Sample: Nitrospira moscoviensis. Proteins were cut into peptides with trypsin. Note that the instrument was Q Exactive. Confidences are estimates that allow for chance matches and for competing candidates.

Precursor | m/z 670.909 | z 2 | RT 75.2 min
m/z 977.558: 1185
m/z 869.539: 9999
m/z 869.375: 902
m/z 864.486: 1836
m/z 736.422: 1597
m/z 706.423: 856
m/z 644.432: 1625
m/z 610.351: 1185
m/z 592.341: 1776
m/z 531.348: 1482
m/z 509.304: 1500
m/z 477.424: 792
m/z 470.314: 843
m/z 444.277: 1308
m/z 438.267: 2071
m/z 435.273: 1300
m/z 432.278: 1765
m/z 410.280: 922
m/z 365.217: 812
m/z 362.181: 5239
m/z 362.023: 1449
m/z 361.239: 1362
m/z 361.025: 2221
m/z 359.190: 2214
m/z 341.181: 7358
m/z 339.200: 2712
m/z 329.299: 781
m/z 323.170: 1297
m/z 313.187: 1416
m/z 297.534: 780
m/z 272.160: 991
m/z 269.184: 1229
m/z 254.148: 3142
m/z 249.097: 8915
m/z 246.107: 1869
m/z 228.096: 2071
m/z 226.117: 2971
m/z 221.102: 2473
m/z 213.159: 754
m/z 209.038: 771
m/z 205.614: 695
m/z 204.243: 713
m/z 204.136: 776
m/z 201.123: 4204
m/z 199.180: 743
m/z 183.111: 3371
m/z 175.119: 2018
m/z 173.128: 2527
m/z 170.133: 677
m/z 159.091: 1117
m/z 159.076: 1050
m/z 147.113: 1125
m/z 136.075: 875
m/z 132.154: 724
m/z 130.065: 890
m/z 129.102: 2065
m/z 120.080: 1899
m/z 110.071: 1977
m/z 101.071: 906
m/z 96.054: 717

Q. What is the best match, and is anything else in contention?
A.
1. ISASIPQLVATIK (confidence 0.99)

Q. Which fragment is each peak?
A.
147.113 y1
361.239 y3
432.278 y4
531.348 y5
644.432 y6
869.539 y8
435.273 y8^2
201.123 b2
272.160 b3
359.190 b4
129.102 y1-H2O
183.111 b2-H2O
254.148 b3-H2O
341.181 b4-H2O
173.128 a2
228.096 internal SAS-H2O
246.107 internal SAS
339.200 internal IPQ
438.267 internal PQLV
509.304 internal PQLVA
610.351 internal PQLVAT
101.071 immonium Q

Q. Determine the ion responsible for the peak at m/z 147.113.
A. The ion y1 gives the peak at m/z 147.113; it corresponds to the last residue (K), charge 1+.

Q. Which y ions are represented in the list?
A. y1, y3, y4, y5, y6 and y8.